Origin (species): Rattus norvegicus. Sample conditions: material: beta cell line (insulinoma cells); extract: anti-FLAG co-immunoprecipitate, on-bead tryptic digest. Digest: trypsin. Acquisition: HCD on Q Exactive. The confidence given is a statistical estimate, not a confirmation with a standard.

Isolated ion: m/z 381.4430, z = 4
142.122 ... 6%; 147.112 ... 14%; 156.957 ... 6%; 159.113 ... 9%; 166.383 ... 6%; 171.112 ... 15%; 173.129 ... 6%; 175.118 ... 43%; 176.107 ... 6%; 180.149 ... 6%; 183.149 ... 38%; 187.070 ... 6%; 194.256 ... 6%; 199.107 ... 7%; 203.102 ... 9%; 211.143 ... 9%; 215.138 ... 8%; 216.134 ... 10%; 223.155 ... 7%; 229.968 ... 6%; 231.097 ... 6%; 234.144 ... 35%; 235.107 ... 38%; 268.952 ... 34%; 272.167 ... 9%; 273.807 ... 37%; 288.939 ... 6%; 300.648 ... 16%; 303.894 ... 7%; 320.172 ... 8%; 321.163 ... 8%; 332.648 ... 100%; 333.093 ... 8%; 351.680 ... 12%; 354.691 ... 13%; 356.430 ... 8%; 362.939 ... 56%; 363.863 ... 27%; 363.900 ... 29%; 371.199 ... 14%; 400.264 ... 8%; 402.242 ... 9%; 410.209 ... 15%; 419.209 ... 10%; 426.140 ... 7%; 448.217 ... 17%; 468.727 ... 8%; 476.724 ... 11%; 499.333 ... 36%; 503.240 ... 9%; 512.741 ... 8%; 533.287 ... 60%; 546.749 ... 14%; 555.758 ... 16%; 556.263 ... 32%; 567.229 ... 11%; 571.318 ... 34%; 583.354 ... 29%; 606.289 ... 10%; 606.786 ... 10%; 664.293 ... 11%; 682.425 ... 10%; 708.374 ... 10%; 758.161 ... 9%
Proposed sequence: TPLTSADEHSIHSK, confident
Theoretical neutral mass: 1521.7423 Da; Precursor mass error: +0.4 ppm; Explained intensity: 23%; Bonds covered: 10 of 13; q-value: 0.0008
Fragment annotation:
142.122 ... 6% (n/a); 147.112 ... 14% (y_1); 156.957 ... 6% (n/a); 159.113 ... 9% (n/a); 166.383 ... 6% (n/a); 171.112 ... 15% (a_2); 173.129 ... 6% (n/a); 175.118 ... 43% (n/a); 176.107 ... 6% (n/a); 180.149 ... 6% (n/a); 183.149 ... 38% (n/a); 187.070 ... 6% (n/a); 194.256 ... 6% (n/a); 199.107 ... 7% (b_2); 203.102 ... 9% (n/a); 211.143 ... 9% (n/a); 215.138 ... 8% (n/a); 216.134 ... 10% (y_2-18); 223.155 ... 7% (n/a); 229.968 ... 6% (n/a); 231.097 ... 6% (n/a); 234.144 ... 35% (y_2); 235.107 ... 38% (n/a); 268.952 ... 34% (n/a); 272.167 ... 9% (n/a); 273.807 ... 37% (n/a); 288.939 ... 6% (n/a); 300.648 ... 16% (n/a); 303.894 ... 7% (n/a); 320.172 ... 8% (n/a); 321.163 ... 8% (n/a); 332.648 ... 100% (n/a); 333.093 ... 8% (n/a); 351.680 ... 12% (n/a); 354.691 ... 13% (y_6^2); 356.430 ... 8% (n/a); 362.939 ... 56% (n/a); 363.863 ... 27% (n/a); 363.900 ... 29% (n/a); 371.199 ... 14% (y_3); 400.264 ... 8% (n/a); 402.242 ... 9% (n/a); 410.209 ... 15% (y_7-18^2); 419.209 ... 10% (y_7^2); 426.140 ... 7% (n/a); 448.217 ... 17% (n/a); 468.727 ... 8% (n/a); 476.724 ... 11% (b_9^2); 499.333 ... 36% (n/a); 503.240 ... 9% (y_9-18^2); 512.741 ... 8% (n/a); 533.287 ... 60% (n/a); 546.749 ... 14% (y_10-18^2); 555.758 ... 16% (y_10^2); 556.263 ... 32% (n/a); 567.229 ... 11% (n/a); 571.318 ... 34% (b_6); 583.354 ... 29% (n/a); 606.289 ... 10% (y_11^2); 606.786 ... 10% (y_11^2 13C); 664.293 ... 11% (n/a); 682.425 ... 10% (n/a); 708.374 ... 10% (y_6); 758.161 ... 9% (n/a)